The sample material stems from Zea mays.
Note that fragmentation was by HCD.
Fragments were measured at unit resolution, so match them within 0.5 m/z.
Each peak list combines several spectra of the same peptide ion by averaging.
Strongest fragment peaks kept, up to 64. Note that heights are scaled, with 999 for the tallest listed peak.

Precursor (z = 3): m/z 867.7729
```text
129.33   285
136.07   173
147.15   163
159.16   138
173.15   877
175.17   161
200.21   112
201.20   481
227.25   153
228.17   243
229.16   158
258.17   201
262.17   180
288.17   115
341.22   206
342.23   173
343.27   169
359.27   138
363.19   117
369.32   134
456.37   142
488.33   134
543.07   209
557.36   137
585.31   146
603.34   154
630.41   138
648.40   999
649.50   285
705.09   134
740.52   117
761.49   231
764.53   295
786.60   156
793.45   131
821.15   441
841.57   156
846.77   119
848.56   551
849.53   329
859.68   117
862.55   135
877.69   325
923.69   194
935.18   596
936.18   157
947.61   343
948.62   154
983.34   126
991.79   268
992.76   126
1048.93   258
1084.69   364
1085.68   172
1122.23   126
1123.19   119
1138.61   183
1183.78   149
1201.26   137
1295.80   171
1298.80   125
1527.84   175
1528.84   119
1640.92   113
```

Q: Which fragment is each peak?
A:
| m/z | ion |
|---|---|
| 147.15 | y1+ +K |
| 363.19 | y3+ +SE |
| 648.40 | y6+ +PST |
| 761.49 | y7+ +L |
| 848.56 | y8+ +S |
| 947.61 | y9+ +V |
| 1084.69 | y10+ +H |
| 543.07 | y10++ |
| 1183.78 | y11+ +V |
| 1298.80 | y12+ +D |
| 1527.84 | y14+ +ND |
| 764.53 | y14++ |
| 1640.92 | y15+ +L |
| 821.15 | y15++ |
| 935.18 | y17++ +DI |
| 991.79 | y18++ +L |
| 1048.93 | y19++ +N |
| 1122.23 | y20++ +F |
| 1201.26 | y22++ +GT |
| 201.20 | b2+ +SL |
| 258.17 | b3+ +G |
| 359.27 | b4+ +T |
| 630.41 | y6-H2O+ |
| 341.22 | b4-H2O+ |
| 488.33 | b5-H2O+ |
| 603.34 | b6-NH3+ |
| 173.15 | a2+ |
| 877.69 | y16++ or b16++ |
| 649.50 | y6+ 13C |
| 849.53 | y8+ 13C |
| 948.62 | y9+ 13C |
| 1085.68 | y10+ 13C |
| 1528.84 | y14+ 13C |

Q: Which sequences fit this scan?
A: SLGTFNLDILNDDVHVSLPSTSEK (99%)

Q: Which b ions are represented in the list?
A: b2, b3 and b4.

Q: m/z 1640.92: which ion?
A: mz=1640.92; ion=y15+; description=the last 15 residues (LNDDVHVSLPSTSEK), charge 1+